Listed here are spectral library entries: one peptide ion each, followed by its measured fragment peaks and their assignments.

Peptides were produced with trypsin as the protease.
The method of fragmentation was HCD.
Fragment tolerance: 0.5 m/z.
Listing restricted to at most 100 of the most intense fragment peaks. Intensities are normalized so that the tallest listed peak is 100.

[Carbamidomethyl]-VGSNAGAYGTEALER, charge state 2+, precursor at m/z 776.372
129.07(100) a1;
130.13(11);
136.09(4) imm. Y;
157.09(2);
158.14(3) y1-NH3;
169.12(3);
175.13(15) y1;
176.16(3);
178.05(5);
185.15(3);
186.17(12) a2;
202.07(2);
210.01(4);
214.16(31) b2;
214.72(2);
215.17(4);
238.14(2);
255.13(2);
269.17(2);
273.09(3) a3;
283.15(5) b3-H2O;
284.19(3);
285.21(3);
287.11(3);
301.20(7) b3;
302.14(4);
304.13(4) y2;
312.18(2);
313.09(2);
314.08(2);
330.13(3);
342.00(2);
352.12(6);
353.28(3);
369.22(4);
370.21(4);
371.16(2);
387.19(3) a4;
397.21(9) b4-H2O;
398.05(3) b4-H2O isotope;
398.41(3);
415.21(4) b4;
416.18(3);
417.30(3);
418.31(2);
423.22(2);
441.18(7);
442.15(3);
453.26(4);
454.19(3);
468.22(2) b5-H2O;
469.18(3) b5-NH3;
481.34(3);
486.23(7) b5;
487.20(2) b5 isotope;
488.31(10) y4;
489.35(2) y4 isotope;
498.31(3);
526.32(5) b6-NH3;
527.22(2) b6-NH3 isotope;
543.27(4) b6;
544.23(2);
614.37(3) b7;
617.37(4) y5;
618.38(4);
718.44(6) y6;
719.52(3) y6 isotope;
758.44(2) y7-NH3;
938.66(23) y8;
939.64(27);
940.61(9);
1009.59(9) y9;
1010.64(12);
1011.73(3);
1066.66(24) y10;
1067.15(2);
1067.71(41);
1068.73(14);
1137.69(14) y11;
1138.71(19);
1139.66(9);
1148.68(2);
1218.69(2);
1234.68(2) y12-NH3;
1235.67(2);
1251.57(4) y12;
1251.89(2);
1252.71(9);
1253.59(3);
1253.96(3);
1322.82(2);
1338.84(6) y13;
1339.79(11);
1340.82(7);
1378.76(4) y14-NH3;
1379.84(10);
1380.91(5);
1395.83(11) y14;
1396.84(22);
1397.80(10)
ID confidence: 85%

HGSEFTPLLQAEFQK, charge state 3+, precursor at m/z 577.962
136.05(15);
143.04(15);
147.10(37) y1;
155.11(21);
159.06(29);
160.08(21);
165.09(13);
167.11(28) a2;
169.10(13);
170.99(12);
178.09(65);
183.13(52);
186.16(15);
187.17(28);
195.10(40) b2;
201.03(24);
209.15(15);
210.08(49);
211.19(34);
212.16(26);
215.05(14);
226.10(11);
228.09(12);
234.13(16);
238.10(14);
242.25(14);
246.07(14);
256.17(26);
257.12(21);
258.14(33) y2-NH3;
266.25(20);
275.18(14) y2;
276.15(36) y4(2+);
277.11(13);
282.15(12) b3;
284.33(35);
294.22(21);
313.13(18);
321.22(24);
325.26(11);
329.21(14);
330.16(16) b6(2+);
348.10(12);
355.11(11);
357.09(14);
365.17(24);
369.70(13);
370.22(12);
387.16(16);
388.37(11);
393.09(13);
398.05(18);
407.24(11);
411.15(42) b4;
422.24(31) y3;
476.29(12);
481.34(12);
492.28(13);
494.22(11);
499.16(11);
512.27(11);
522.28(12);
524.01(17);
530.22(20) a5;
538.31(21);
542.89(16);
551.39(14) y4;
558.30(33) b5;
559.21(17);
560.22(14);
605.38(21);
615.28(19);
622.46(54) y5;
623.40(16) y5 isotope;
641.30(100) b6-H2O;
642.26(37) b6-H2O isotope;
643.28(26);
659.29(84) b6;
660.31(21) b6 isotope;
661.38(13);
708.50(58);
709.31(17);
732.47(13);
733.37(23) y6-NH3;
734.45(17);
750.38(21) y6;
807.49(21);
821.51(33);
841.54(24);
842.58(16);
843.52(16);
851.42(12) b8-H2O;
863.59(47) y7;
864.58(23) y7 isotope;
869.51(33) b8;
870.42(16) b8 isotope;
976.67(17);
977.65(12);
1073.87(11);
1122.63(20)
ID confidence: 99%

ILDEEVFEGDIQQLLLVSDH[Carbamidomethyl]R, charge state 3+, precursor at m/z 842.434
167.09(6);
175.10(11) y1;
178.12(5);
183.14(4);
199.17(37) a2;
200.17(8);
201.13(14);
202.15(4);
210.01(6);
213.09(5);
214.11(7);
217.10(8);
219.20(6);
226.10(4);
227.13(18) b2;
229.10(12);
242.21(8);
245.07(28);
249.18(6);
257.14(5);
259.04(6);
277.15(11);
284.19(6);
302.21(7);
330.05(5);
334.16(5);
340.04(5);
341.17(5);
342.27(16) b3;
343.28(4);
351.24(7) y2-H2O;
356.14(6);
358.21(15);
359.08(4);
369.22(100) y2;
370.23(29) y2 isotope;
371.20(8);
374.13(32);
376.23(5);
387.06(6);
397.11(7);
400.21(4);
413.22(5);
414.18(4);
415.14(5);
426.33(6);
439.23(4);
443.30(5) a4;
449.23(17);
450.17(5);
455.39(6);
459.25(4);
466.21(4);
469.22(7);
471.31(5) b4;
473.24(11);
483.33(5);
484.27(8) y3;
487.24(12);
525.20(4);
534.28(7);
543.37(7);
544.19(4);
553.33(5) y4-H2O;
571.31(48) y4;
572.29(13) y4 isotope;
586.43(8);
600.28(6) b5;
616.39(5);
670.40(19) y5;
671.51(9) y5 isotope;
690.42(7);
737.39(4);
766.42(4) y6-NH3;
768.45(6);
783.49(39) y6;
784.44(22) y6 isotope;
785.40(7);
788.98(16);
790.93(9);
807.07(5);
896.54(22) y7;
897.53(14) y7 isotope;
1009.71(31) y8;
1010.74(16) y8 isotope;
1120.70(9) y9-NH3;
1137.71(19) y9;
1138.72(9) y9 isotope;
1139.61(4);
1148.60(5);
1248.77(8) y10-NH3;
1265.84(21) y10;
1266.78(8) y10 isotope;
1378.84(8) y11;
1380.01(7) y11 isotope;
1550.93(9) y13;
1552.02(14);
1553.03(5);
1679.98(6) y14;
1681.03(6) y14 isotope
ID confidence: 90%

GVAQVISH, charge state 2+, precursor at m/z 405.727
89.23(2);
92.02(7);
101.10(6);
102.01(2);
103.00(5);
104.03(3);
110.03(21) imm. H;
111.04(3);
112.11(2);
115.10(3);
116.10(2);
120.12(7);
124.06(4);
127.15(2);
129.17(100) a2;
130.10(12);
131.06(3);
133.00(2);
135.04(3);
136.05(4);
137.03(2);
142.04(2);
143.08(3);
147.10(3);
149.04(4);
151.01(2);
152.09(2);
153.12(2);
155.08(3);
156.06(47) y1;
157.11(26) b2;
158.05(4);
159.13(2);
160.09(3);
163.15(2);
166.16(3);
167.19(2);
169.05(2);
170.05(2);
171.15(3);
172.11(2);
173.09(9);
174.08(2);
175.07(5);
175.97(2);
178.07(15);
179.09(3);
180.07(2);
182.12(3);
183.17(12);
184.23(2);
185.15(4);
187.17(4);
193.04(3);
194.03(7);
195.06(4);
197.04(4);
200.12(39) a3;
200.75(2);
201.20(6);
202.11(2);
208.11(2);
210.07(14) b3-H2O;
211.10(5);
212.00(2);
213.15(4);
214.07(2);
218.14(2);
223.19(2);
225.17(21) y2-H2O;
226.08(4);
228.10(5);
235.12(2);
243.12(28) y2;
244.15(4);
249.15(3);
254.10(2);
260.24(2);
266.19(2);
268.09(2);
283.23(4);
296.14(2);
299.19(9);
300.18(4);
310.69(2);
322.21(2);
324.15(2);
327.14(2);
338.18(3);
345.20(2);
356.24(11) y3 or b4;
357.31(3);
369.17(2);
387.24(3);
387.78(2);
388.27(8);
407.90(8);
424.99(2);
455.32(5);
566.35(4) y5-NH3
ID confidence: 98%

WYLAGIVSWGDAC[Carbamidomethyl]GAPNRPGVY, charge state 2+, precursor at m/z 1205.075
159.08(27);
168.02(55);
169.01(24);
178.16(32);
185.05(25);
186.13(19);
187.09(27);
197.07(15);
204.03(70);
211.24(14);
226.08(17);
227.09(16);
230.19(18);
235.11(14);
242.23(31);
244.05(15);
260.13(14);
262.10(14);
265.13(18);
268.09(18);
270.12(14);
272.10(14);
274.14(58);
277.12(17);
292.09(29);
298.21(25);
313.30(14);
322.14(61) a2;
323.20(19);
327.26(34);
343.28(20);
350.18(49) b2;
351.26(20);
352.04(14);
360.17(14);
390.27(30);
419.35(14);
428.09(16);
446.12(24);
450.07(15);
454.26(22);
458.23(16);
464.33(17);
478.29(16);
491.19(16);
497.07(17);
517.32(21);
522.17(15);
563.31(29) a5;
572.12(17);
585.44(39);
591.47(38) y5 or b5;
596.29(15);
603.38(15);
634.37(14);
745.31(21);
759.61(16);
772.46(14);
785.48(19) b7-H2O or y7-NH3;
786.41(21);
802.64(69) y7;
803.51(68);
804.45(27);
807.37(17);
810.51(19);
813.30(16);
851.36(15);
874.00(15);
930.68(15) y9;
931.65(26);
947.54(15);
952.13(14);
976.55(22);
1065.64(19);
1069.28(19);
1078.37(18);
1090.39(14);
1091.79(30);
1110.61(23);
1161.57(19) y11;
1161.93(18);
1162.59(22);
1276.54(17) y12;
1276.85(14);
1333.70(37) y13;
1334.72(62);
1403.44(15);
1502.20(21);
1520.98(24);
1606.92(87) y15;
1608.00(100) b15;
1608.96(61) b15 isotope;
1669.96(15);
1705.96(28) y16;
1706.92(59);
1707.84(18);
1875.99(14) y18;
1876.90(18) y18 isotope;
1878.08(30);
1948.17(24)
ID confidence: 98%